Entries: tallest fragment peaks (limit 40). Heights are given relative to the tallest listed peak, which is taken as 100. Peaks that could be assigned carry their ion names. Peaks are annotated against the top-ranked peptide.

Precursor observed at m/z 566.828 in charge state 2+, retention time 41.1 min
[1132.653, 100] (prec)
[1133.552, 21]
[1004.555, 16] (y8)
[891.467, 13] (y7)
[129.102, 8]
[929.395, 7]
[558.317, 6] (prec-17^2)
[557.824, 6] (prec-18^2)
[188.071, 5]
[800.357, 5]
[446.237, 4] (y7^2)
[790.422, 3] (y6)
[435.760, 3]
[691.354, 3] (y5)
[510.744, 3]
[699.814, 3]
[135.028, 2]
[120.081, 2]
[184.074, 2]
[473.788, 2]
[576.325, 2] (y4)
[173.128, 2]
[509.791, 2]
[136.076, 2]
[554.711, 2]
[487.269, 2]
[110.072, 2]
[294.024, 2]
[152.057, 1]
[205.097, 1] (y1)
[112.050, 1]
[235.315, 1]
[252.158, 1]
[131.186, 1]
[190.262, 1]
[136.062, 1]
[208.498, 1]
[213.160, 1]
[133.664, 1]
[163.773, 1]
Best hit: KLTVDKSRW, 0.99
Modified residues: none
Chemical formula: C51H85N15O14
Monoisotopic mass: 1131.6400 Da
Bond coverage: 6 of 8
Neutral mass: 1131.641 Da

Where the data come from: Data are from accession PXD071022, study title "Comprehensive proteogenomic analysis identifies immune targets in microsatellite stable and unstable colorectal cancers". This sample is of Homo sapiens origin. Sample details: material: primary tumor tissue (colon); clinical group: mucinous adenocarcinoma; extract: HLA class I peptides (W6/32 immunoprecipitation). Peptides analyzed as is, no protease digest. These spectra were measured on Orbitrap Ascend.